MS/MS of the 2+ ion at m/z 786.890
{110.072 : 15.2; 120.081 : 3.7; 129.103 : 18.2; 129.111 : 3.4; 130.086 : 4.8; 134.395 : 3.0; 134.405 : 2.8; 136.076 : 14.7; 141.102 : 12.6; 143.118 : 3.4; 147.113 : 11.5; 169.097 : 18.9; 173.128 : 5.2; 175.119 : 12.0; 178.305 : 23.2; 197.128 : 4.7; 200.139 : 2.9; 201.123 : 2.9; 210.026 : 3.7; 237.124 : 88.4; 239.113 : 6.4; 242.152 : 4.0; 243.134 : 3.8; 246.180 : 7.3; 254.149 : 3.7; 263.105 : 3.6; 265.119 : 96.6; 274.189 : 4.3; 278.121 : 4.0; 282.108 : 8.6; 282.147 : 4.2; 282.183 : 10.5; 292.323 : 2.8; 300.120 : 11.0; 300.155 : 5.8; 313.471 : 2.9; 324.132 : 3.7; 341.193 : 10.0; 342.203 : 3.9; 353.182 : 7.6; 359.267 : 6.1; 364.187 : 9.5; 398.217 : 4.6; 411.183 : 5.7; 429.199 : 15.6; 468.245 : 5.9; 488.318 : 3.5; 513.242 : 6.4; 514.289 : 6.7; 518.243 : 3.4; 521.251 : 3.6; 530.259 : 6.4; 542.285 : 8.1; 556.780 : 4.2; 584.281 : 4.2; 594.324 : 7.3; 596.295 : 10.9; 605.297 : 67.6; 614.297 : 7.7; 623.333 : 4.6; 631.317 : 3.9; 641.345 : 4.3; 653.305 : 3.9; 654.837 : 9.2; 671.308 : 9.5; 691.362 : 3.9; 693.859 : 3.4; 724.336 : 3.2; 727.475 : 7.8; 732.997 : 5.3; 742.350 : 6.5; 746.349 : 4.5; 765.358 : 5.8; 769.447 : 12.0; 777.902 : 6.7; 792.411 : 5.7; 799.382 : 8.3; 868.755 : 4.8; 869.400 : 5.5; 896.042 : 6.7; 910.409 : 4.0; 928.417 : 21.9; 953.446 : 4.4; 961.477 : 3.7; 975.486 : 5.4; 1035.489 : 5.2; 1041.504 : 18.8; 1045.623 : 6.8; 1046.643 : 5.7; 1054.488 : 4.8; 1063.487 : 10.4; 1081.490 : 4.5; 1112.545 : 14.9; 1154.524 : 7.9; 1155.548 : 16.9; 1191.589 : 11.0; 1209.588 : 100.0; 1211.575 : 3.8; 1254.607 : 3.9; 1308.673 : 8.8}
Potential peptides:
1. TYVPALEQSADGH(+57.02)K (confidence 85%)
Chemical formula: C68H105N19O24
Monoisotopic mass: 1571.7580 Da
Explained intensity: 61%
Bonds covered: 12 of 13
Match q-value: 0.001
Protein match: RNA-binding protein 10 (RBM10, P98175)
Position in protein: 614-627
Residues whose order the peaks leave open: T1-Y2
Peaks accounted for: Imm-H (110.072), y1-H2O (129.103), y1-NH3 (130.086), Imm-Y (136.076), internal-PA-CO (141.102), y1 (147.113), internal-PA (169.097), internal-VP (197.128), a2 (237.124), internal-LE (243.134), b2 (265.119), internal-PAL (282.183), y2 (341.193), b3 (364.187), y3 (398.217), y4 (513.242), y9 2+ (521.251), y10 2+ (556.780), y5 (584.281), y11-H2O 2+ (596.295), y11 2+ (605.297), y6-H2O (653.305), y12 2+ (654.837), y6 (671.308), y7 (799.382), y8-H2O (910.409), y8 (928.417), y9 (1041.504), y10 (1112.545), y11-H2O (1191.589), y11 (1209.588), y12 (1308.673)

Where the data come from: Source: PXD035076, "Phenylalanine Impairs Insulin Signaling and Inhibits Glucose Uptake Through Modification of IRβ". Sample from Homo sapiens. Recorded for this sample: strain: HepG2; material: cells; genotype: ectopic expression of FLAG-tagged insulin receptor; extract: anti-FLAG immunoprecipitation of insulin receptor, on-bead trypsin digest. Proteins were cut into peptides with trypsin. MS2 spectra: HCD, acquired on Orbitrap Fusion Lumos.